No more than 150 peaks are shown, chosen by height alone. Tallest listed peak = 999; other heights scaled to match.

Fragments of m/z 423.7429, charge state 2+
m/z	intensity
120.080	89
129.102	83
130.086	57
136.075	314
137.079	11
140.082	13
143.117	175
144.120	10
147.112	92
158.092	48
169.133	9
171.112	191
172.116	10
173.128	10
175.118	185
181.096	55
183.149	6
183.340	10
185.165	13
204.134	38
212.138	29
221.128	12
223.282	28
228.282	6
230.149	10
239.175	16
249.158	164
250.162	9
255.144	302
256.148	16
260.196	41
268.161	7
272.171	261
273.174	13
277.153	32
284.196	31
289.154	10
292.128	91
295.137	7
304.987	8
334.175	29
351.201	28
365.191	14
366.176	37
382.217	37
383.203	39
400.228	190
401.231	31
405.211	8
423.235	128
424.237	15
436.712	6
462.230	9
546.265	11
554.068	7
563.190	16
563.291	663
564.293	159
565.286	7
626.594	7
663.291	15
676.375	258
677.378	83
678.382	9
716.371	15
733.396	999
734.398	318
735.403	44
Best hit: LGLYQPR (near certain)
Intensity explained: 84%
Backbone bonds with an ion: 6 of 6
Protein match: ATP-dependent RNA helicase DDX51 (Ddx51, Q6P9R1)
Location: 416-422
Species: Mus musculus
Precursor neutral mass: 845.471 Da
Stretches of unproven order: none
Fragment annotation: 733.396 y6, 563.291 y4, 734.398 y6 iso1, 136.075 Y immonium, 255.144 y2-NH3, 272.171 y2, 676.375 y5, 171.112 b2, 400.228 y3, 175.118 y1, 143.117 a2, 249.158 internal LY-CO, 564.293 y4 iso1, 292.128 internal YQ, 677.378 y5 iso1, 158.092 y1-NH3, 735.403 y6 iso2, 383.203 y3-NH3, 382.217 y3-H2O, 277.153 internal LY, 284.196 b3, 401.231 y3 iso1, 334.175 internal GLY, 256.148 y2-NH3 iso1, 716.371 y6-NH3, 273.174 y2 iso1, 137.079 Y immonium iso1, 546.265 y4-NH3, 144.120 a2 iso1, 172.116 b2 iso1, 678.382 y5 iso2, 462.230 internal GLYQ, 250.162 internal LY-CO iso1, 405.211 internal LYQ

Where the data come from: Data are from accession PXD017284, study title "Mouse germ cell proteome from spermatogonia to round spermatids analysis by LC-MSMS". organism=Mus musculus. Experimental condition: material: male germ cells; fraction: fraction 5. Protease used: trypsin. MS/MS on Q Exactive HF, fragmentation by HCD.